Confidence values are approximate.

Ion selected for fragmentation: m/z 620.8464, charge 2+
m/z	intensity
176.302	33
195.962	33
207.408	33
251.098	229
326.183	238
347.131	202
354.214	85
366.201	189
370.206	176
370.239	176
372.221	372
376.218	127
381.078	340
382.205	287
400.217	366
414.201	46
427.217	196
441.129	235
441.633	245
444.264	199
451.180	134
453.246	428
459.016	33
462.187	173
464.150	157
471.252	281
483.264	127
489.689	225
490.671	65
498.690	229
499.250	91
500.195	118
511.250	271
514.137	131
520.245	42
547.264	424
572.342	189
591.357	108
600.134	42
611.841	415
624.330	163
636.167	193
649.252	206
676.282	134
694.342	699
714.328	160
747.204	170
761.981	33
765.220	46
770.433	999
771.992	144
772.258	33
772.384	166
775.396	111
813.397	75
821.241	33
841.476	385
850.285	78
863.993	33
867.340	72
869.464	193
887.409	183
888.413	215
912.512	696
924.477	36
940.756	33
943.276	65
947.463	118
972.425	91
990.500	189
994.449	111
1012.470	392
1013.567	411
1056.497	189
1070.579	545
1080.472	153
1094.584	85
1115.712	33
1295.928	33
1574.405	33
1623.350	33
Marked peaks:
ion	m/z
y5	572.342
y7 +PT	770.433
y8 +A	841.476
y9 +A	912.512
y10 +T	1013.567
y11 +G	1070.579
b5	400.217
b6 +A	471.252
b12	1094.584
b5-H2O	382.205
b6-H2O	453.246
a5	372.221
p-H2O(2+)	611.841
PTPSQ internal	511.250
PTPSQL internal	624.330
Likeliest peptide: AVGTAAPTPSQLK (confidence 99%)
Calculated mass: 1239.6823 Da
Precursor error: -3.3 ppm
Bond coverage: 7 of 12
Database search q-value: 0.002
Protein's organism: Mycobacterium phage
Cleavage: one end was not made by the enzyme
Residues whose order the peaks leave open: A1-V2, P7-T8, P9-L12

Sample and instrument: Sample source (organism): Mycobacterium phage Bxb1. Conditions of this sample: material: purified phage particles; extract: SDS lysate, S-trap tryptic digest. Proteins were digested with trypsin. Tandem mass spectra were obtained on timsTOF Pro 2.